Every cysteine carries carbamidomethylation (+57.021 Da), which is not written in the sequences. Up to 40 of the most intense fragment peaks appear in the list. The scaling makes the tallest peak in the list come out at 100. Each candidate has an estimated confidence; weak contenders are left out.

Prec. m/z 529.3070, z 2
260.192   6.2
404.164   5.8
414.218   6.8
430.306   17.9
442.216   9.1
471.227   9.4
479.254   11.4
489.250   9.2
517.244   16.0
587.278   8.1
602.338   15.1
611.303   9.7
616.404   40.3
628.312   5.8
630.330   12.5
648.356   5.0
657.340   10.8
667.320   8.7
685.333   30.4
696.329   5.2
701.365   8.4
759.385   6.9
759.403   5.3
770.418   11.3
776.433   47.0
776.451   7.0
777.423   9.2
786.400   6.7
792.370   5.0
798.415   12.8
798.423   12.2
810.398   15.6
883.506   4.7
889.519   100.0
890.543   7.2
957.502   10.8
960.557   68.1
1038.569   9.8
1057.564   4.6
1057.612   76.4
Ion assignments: {"internal-CSVG": 404.164, "a4": 414.218, "y4": 430.306, "b4": 442.216, "y6": 616.404, "b6": 628.312, "a7": 657.340, "b7-H2O": 667.320, "b7": 685.333, "y7-NH3": 759.403, "a8": 770.418, "y7": 776.433, "b8": 798.415, "y8": 889.519, "y9": 960.557, "precursor": 1057.612}
First choice: PALCSVGLIK (99%)
Mods: only the fixed ones | Intensity explained: 68% | Bond coverage: 7 of 9 | Measured neutral mass: 1056.599 Da | Peptide ends: one end was not made by the enzyme

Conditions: Sample origin: Chryseobacterium nematophagum. Sample details: material: culture supernatant (secreted proteins); genotype: wild type; time: overnight culture; extract: TCA precipitation. Digest: trypsin. Acquisition was done on timsTOF HT.